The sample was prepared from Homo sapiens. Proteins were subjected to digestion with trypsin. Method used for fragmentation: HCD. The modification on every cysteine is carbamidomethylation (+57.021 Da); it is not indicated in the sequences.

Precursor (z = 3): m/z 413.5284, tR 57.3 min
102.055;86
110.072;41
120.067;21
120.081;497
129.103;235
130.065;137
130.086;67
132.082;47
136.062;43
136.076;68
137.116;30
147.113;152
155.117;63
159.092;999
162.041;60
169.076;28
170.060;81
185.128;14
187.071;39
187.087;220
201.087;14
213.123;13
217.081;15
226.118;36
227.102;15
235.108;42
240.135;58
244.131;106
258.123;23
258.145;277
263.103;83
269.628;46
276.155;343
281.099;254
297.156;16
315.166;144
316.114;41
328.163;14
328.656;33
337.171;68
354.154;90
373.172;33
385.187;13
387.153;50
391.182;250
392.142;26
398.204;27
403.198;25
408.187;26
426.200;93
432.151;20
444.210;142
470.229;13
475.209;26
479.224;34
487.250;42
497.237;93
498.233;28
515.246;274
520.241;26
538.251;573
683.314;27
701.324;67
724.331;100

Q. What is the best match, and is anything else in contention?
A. KDAEAWFN[+0.9840]EK
Assignment confidence: 99%
Alternatives: none

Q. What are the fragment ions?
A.
147.11 y1
276.16 y2
391.18 y3
538.25 y4
269.63 y4^2
724.33 y5
498.23 y8^2
244.13 b2
315.17 b3
444.21 b4
515.25 b5
258.12 b5^2
701.32 b6
129.10 y1-H2O
130.09 y1-NH3
258.15 y2-H2O
373.17 y3-H2O
187.09 y3-H2O^2
520.24 y4-H2O
354.15 y5-NH3^2
226.12 b2-H2O
227.10 b2-NH3
297.16 b3-H2O
426.20 b4-H2O
497.24 b5-H2O
683.31 b6-H2O
487.25 a5
187.07 int(DA)
201.09 int(AE)
235.11 int(FN[+0.9840]-CO)
263.10 int(FN[+0.9840])
316.11 int(DAE)
387.15 int(DAEA)
102.06 Imm-E
120.08 Imm-F
159.09 Imm-W

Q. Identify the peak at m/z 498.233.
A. Ion y8^2 is the peak at m/z 498.233: the last 8 residues (AEAWFNEK), charge 2+.

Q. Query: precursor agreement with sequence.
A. Expected m/z 413.5278; deviation +1.5 ppm.

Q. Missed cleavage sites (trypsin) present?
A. 1, C-terminal to K1.